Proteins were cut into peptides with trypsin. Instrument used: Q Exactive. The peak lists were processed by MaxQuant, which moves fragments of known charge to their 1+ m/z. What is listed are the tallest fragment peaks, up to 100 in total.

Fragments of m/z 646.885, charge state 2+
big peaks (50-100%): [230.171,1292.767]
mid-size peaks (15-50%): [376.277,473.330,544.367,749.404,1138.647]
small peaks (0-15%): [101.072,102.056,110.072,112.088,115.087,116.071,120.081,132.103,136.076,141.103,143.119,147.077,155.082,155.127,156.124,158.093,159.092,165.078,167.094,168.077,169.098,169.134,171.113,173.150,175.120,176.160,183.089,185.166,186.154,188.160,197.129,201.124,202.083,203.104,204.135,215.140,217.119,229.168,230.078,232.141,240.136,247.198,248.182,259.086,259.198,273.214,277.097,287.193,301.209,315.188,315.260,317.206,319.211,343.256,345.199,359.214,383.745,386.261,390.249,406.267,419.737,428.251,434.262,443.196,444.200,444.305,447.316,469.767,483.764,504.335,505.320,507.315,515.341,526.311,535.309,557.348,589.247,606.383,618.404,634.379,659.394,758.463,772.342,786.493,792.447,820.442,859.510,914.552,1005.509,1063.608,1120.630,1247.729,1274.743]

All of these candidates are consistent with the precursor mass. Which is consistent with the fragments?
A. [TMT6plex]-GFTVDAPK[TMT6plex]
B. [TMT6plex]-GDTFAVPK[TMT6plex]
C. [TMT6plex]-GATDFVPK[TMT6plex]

A fits best.

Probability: 99%
Fragment matches: precursor 1292.767; cleaved tag 230.171; b5 749.404; y1 376.277; y2 473.330; y3 544.367; b6 820.442; b3 535.309; b1 287.193; b2 434.262; immonium F 120.081; a2 406.267; y4 659.394; b4 634.379; a3 507.315; y6 859.510; a1 259.198; a4 606.383; y5 758.463; a6 792.447